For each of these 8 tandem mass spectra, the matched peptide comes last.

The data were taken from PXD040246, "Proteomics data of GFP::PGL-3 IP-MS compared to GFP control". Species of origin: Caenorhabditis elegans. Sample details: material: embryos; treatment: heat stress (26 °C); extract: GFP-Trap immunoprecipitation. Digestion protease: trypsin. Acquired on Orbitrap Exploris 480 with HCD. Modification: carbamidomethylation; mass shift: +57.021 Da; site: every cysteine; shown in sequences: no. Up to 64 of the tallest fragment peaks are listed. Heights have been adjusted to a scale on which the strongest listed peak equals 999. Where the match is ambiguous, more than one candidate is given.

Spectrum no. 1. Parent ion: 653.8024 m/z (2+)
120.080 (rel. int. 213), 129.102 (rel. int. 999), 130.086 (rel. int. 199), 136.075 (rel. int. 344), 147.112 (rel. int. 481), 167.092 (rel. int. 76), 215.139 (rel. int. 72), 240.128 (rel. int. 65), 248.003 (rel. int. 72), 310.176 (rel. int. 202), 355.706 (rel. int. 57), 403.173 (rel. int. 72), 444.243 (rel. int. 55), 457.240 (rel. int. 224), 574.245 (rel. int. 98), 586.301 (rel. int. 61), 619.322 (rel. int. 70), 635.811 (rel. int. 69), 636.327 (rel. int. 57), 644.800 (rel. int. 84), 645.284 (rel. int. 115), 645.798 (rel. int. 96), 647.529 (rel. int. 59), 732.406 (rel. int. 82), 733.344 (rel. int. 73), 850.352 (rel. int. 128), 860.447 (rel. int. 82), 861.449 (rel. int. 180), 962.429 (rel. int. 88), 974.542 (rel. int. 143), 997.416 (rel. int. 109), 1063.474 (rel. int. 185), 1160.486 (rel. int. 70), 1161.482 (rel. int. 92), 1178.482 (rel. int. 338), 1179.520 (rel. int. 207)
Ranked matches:
1. KDTNDFEFYK | 0.99
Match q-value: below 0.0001
Annotated peaks: y1-H2O = 129.102; y1 = 147.112; immonium Y = 136.075; y9 = 1178.482; y3 = 457.240; immonium F = 120.080; y2 = 310.176; y1-NH3 = 130.086; y8 = 1063.474; b7 = 850.352; precursor-NH3++ = 645.284; b8 = 997.416; b5 = 574.245; y9-NH3 = 1161.482; y7 = 962.429; precursor-H2O++ = 644.800; y5 = 733.344; b9 = 1160.486

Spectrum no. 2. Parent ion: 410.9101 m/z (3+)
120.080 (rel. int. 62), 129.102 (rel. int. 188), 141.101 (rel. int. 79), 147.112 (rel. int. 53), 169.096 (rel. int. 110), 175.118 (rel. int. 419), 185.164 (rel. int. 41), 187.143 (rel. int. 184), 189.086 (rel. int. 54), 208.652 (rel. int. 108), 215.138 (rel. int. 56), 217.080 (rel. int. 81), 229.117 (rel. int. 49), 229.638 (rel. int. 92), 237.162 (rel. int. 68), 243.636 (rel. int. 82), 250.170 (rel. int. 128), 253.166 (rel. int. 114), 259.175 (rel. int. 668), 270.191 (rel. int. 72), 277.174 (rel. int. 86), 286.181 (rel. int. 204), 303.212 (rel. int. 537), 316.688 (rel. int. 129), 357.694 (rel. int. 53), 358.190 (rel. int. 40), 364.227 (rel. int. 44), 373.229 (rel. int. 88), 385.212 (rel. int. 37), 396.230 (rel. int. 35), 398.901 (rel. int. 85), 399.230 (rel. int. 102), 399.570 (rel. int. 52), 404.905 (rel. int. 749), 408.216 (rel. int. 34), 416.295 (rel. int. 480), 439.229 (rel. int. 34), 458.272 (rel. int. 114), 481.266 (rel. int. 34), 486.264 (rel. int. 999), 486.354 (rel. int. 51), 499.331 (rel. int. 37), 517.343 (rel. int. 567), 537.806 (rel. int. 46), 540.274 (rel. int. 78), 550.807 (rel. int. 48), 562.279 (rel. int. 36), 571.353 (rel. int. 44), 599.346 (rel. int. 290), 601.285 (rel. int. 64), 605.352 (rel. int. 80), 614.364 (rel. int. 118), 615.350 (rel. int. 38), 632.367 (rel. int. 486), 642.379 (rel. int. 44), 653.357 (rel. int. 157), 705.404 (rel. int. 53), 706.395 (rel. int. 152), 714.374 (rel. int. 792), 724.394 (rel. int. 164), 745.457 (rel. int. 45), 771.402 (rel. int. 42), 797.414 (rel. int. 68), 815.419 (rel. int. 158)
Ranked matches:
1. LRSELDTLKR | 0.99
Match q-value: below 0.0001
Annotated peaks: b4 = 486.264; b6 = 714.374; precursor-H2O+++ = 404.905; y4++ = 259.175; y4 = 517.343; y2 = 303.212; y5 = 632.367; y3 = 416.295; y1 = 175.118; b5 = 599.346; TL-CO internal = 187.143; b7 = 815.419; y5++ = 316.688; y4-H2O++ = 250.170; y5-H2O = 614.364; b2-NH3 = 253.166; a4 = 458.272; y3++ = 208.652; y6++ = 373.229; b4++ = 243.636; SE internal = 217.080; b2 = 270.191; b7-H2O = 797.414; TL internal = 215.138; SE-CO internal = 189.086; b6++ = 357.694; LD internal = 229.117; y9-NH3++ = 550.807; y6 = 745.457; y6-H2O++ = 364.227; a5 = 571.353; y4-H2O = 499.331; b7++ = 408.216; y8++ = 481.266

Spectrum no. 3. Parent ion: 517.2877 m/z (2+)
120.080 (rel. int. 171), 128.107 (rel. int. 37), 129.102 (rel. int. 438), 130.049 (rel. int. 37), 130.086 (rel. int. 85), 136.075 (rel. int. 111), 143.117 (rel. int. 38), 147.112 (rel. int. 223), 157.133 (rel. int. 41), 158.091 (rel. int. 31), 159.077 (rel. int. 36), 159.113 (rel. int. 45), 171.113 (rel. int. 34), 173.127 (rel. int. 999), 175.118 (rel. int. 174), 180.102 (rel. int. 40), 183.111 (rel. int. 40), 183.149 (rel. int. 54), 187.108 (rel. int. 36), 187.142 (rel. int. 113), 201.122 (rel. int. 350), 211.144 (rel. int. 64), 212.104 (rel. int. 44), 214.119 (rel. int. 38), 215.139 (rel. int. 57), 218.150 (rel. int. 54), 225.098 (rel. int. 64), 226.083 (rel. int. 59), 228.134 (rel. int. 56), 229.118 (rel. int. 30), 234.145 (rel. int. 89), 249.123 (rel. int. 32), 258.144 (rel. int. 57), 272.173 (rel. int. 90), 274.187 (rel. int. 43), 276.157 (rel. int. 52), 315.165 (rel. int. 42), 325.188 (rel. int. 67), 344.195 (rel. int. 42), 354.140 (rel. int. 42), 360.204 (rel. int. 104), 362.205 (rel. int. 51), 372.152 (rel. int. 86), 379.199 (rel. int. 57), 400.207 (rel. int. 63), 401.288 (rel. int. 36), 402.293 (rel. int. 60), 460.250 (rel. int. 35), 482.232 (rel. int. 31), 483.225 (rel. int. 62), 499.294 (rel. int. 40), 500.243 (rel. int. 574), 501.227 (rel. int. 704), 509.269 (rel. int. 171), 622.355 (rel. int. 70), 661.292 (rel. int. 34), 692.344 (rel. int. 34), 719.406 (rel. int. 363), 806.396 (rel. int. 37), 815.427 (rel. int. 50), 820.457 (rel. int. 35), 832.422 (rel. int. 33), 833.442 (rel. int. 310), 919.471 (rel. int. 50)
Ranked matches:
1. TVNPLFQSK | 0.99
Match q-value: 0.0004
Annotated peaks: a2 = 173.127; y1-H2O = 129.102; y6 = 719.406; b2 = 201.122; y7 = 833.442; y1 = 147.112; immonium F = 120.080; y4 = 509.269; y6++ = 360.204; y2 = 234.145; y1-NH3 = 130.086; y5 = 622.355; PL internal = 211.144; PL-CO internal = 183.149; y3 = 362.205; y7-H2O = 815.427; NP internal = 212.104; y3-H2O = 344.195; b3 = 315.165; b2-H2O = 183.111; VN internal = 214.119

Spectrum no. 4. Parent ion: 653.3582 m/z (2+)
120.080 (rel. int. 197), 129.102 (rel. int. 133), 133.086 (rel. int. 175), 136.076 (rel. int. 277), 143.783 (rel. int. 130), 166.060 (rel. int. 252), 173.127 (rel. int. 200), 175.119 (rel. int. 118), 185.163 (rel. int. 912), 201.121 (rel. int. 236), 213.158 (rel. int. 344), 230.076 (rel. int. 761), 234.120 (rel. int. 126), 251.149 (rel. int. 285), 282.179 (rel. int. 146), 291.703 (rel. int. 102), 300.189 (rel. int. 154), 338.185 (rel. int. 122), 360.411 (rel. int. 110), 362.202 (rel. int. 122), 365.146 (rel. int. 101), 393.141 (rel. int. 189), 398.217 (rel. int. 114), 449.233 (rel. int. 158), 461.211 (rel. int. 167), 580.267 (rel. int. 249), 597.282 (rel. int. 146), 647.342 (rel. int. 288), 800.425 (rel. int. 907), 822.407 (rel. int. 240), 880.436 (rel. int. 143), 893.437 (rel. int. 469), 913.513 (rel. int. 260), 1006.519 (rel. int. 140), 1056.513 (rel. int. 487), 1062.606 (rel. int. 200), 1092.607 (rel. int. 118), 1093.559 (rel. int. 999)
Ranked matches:
1. IVSLAEIMSAGSK | 0.99
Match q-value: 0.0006
Annotated peaks: y11 = 1093.559; a2 = 185.163; y9 = 893.437; b2 = 213.158; y6 = 580.267; y8 = 822.407; y5 = 449.233; b3 = 300.189; b3-H2O = 282.179; y10 = 1006.519; y1-H2O = 129.102; y4 = 362.202

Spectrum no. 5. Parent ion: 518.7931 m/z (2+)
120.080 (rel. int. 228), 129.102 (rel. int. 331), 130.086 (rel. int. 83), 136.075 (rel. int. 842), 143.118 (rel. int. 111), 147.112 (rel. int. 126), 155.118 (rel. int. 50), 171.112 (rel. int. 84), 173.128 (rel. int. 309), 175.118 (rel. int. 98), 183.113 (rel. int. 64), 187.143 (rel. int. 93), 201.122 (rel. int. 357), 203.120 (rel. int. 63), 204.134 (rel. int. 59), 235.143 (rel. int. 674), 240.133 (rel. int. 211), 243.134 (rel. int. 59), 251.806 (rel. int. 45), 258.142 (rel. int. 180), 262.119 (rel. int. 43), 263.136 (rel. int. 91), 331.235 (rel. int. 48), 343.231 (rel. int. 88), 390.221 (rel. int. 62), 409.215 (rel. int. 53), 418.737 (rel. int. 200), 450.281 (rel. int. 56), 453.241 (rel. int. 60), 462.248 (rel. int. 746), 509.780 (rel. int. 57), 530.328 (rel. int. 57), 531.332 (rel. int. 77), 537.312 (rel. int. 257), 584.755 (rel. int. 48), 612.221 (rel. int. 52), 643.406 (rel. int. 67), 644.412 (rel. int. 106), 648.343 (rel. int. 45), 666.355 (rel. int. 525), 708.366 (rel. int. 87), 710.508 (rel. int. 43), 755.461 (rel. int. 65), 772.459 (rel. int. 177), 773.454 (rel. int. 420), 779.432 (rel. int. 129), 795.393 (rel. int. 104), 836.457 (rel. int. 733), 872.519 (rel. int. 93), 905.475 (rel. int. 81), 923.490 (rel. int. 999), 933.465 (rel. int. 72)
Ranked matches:
1. LSGLEFSKR | 0.99
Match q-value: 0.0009
Annotated peaks: y8 = 923.490; y8++ = 462.248; y7 = 836.457; y5 = 666.355; b2 = 201.122; a2 = 173.128; y4 = 537.312; immonium F = 120.080; b3-H2O = 240.133; y7++ = 418.737; b3 = 258.142; y6 = 779.432; GL-CO internal = 143.118; y1 = 175.118; GL internal = 171.112; y8-H2O = 905.475; b2-H2O = 183.113; y6++ = 390.221; y8-H2O++ = 453.241; LE internal = 243.134; precursor-H2O++ = 509.780; y5-H2O = 648.343

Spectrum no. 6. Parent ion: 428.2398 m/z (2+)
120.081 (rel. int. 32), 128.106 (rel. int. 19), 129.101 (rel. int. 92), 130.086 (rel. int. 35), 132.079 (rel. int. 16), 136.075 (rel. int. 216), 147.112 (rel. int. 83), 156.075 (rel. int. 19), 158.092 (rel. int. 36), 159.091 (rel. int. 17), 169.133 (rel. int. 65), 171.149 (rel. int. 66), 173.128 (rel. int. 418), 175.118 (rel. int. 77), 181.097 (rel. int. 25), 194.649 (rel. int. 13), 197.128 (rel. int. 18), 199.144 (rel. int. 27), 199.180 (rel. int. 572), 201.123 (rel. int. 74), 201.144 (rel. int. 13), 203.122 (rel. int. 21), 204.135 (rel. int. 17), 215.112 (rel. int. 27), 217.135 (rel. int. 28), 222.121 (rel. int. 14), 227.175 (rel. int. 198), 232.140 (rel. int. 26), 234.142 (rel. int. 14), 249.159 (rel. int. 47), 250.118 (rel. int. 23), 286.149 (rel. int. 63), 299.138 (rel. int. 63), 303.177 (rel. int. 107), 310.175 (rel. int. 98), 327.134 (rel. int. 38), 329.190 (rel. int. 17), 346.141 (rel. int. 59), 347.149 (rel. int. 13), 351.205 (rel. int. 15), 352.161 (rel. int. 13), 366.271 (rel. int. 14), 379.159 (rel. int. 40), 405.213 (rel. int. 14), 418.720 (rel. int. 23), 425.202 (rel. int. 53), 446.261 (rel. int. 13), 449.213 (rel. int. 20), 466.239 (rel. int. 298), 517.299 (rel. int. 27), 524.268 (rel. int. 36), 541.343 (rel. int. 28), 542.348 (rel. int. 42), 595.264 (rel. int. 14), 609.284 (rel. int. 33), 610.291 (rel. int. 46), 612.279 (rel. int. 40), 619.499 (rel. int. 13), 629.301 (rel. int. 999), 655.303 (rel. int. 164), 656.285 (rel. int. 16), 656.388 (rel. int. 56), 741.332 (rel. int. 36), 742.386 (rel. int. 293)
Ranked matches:
1. ILYYAGR | 0.99
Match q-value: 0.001
Annotated peaks: y5 = 629.301; a2 = 199.180; y4 = 466.239; y6 = 742.386; immonium Y = 136.075; b2 = 227.175; y3 = 303.177; y1 = 175.118; YY-CO internal = 299.138; y3-NH3 = 286.149; y5-NH3 = 612.279; YY internal = 327.134; y1-NH3 = 158.092; y2-NH3 = 215.112; y2 = 232.140; y4-NH3 = 449.213

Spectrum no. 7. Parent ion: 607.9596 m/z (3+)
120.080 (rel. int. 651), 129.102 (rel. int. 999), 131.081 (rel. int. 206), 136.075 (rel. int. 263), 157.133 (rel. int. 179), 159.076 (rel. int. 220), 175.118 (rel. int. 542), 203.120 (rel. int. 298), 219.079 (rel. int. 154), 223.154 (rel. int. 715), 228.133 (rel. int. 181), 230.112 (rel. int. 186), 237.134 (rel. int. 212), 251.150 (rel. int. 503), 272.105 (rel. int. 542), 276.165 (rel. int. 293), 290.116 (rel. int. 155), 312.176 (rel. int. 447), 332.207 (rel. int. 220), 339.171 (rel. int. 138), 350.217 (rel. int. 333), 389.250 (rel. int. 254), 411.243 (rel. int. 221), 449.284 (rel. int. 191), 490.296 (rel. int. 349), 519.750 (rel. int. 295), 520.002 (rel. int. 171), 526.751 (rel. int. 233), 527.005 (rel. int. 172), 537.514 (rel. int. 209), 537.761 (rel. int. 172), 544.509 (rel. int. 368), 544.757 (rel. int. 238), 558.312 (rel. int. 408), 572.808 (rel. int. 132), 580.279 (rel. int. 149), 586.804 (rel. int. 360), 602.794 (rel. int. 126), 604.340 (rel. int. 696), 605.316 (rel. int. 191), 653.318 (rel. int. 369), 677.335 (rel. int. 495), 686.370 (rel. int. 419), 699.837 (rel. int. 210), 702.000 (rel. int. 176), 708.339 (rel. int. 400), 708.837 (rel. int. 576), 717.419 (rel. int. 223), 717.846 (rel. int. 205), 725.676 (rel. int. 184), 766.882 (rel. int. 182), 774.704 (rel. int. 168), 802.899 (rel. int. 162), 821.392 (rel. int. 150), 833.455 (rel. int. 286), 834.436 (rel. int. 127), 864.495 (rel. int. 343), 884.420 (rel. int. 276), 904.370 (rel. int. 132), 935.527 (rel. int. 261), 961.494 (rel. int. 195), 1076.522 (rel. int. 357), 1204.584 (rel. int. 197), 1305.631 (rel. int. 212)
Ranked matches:
1. ASMVQTQDQFQFVHR | 0.99
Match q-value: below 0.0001
Annotated peaks: immonium F = 120.080; y11-NH3++ = 708.837; y1 = 175.118; b3-H2O = 272.105; y2 = 312.176; y5 = 686.370; y4 = 558.312; y11-H2O++ = 708.339; y10++ = 653.318; y8 = 1076.522; y3 = 411.243; b2 = 159.076; y10 = 1305.631; a2 = 131.081; y9 = 1204.584; y7 = 961.494; y12++ = 766.882; b3 = 290.116; y9++ = 602.794

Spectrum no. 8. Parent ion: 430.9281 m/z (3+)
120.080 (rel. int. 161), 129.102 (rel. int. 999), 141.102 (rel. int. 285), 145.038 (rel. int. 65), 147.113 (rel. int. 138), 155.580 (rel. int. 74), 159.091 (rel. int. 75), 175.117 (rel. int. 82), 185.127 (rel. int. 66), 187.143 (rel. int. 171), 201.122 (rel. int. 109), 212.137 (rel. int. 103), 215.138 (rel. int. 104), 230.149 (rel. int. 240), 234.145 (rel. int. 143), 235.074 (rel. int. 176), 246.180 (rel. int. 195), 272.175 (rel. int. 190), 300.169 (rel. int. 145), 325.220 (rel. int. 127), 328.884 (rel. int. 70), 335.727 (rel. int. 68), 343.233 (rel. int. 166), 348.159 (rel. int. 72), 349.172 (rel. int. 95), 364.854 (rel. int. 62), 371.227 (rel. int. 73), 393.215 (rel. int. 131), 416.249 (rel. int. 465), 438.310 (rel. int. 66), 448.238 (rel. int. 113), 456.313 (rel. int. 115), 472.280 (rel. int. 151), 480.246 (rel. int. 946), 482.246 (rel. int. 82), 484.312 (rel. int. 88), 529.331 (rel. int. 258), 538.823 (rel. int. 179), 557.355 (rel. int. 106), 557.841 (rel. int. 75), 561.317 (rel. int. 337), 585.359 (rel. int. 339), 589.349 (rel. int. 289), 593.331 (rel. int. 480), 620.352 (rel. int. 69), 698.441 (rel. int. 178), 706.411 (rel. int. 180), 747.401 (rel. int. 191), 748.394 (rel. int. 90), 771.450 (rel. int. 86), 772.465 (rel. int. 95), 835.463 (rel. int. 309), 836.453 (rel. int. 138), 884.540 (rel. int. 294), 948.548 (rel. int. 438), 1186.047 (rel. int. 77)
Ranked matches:
1. LTKLELLSM[Oxidation]VK | 0.99
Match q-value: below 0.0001
Annotated peaks: y1-H2O = 129.102; y4 = 480.246; y5 = 593.331; y4-CH4SO = 416.249; y8 = 948.548; b5 = 585.359; y7 = 835.463; y8-CH4SO = 884.540; y10++ = 589.349; y5-CH4SO = 529.331; TK internal = 230.149; y2 = 246.180; y6 = 706.411; y9++ = 538.823; b6 = 698.441; SM[Oxidation] internal = 235.074; a2 = 187.143; b3 = 343.233; y1 = 147.113; y3 = 393.215; b3-H2O = 325.220; b4 = 456.313; LS internal = 201.122; b2 = 215.138; TK-H2O internal = 212.137; KLEL internal = 484.312; KLE internal = 371.227; LSM[Oxidation] internal = 348.159; b4-H2O = 438.310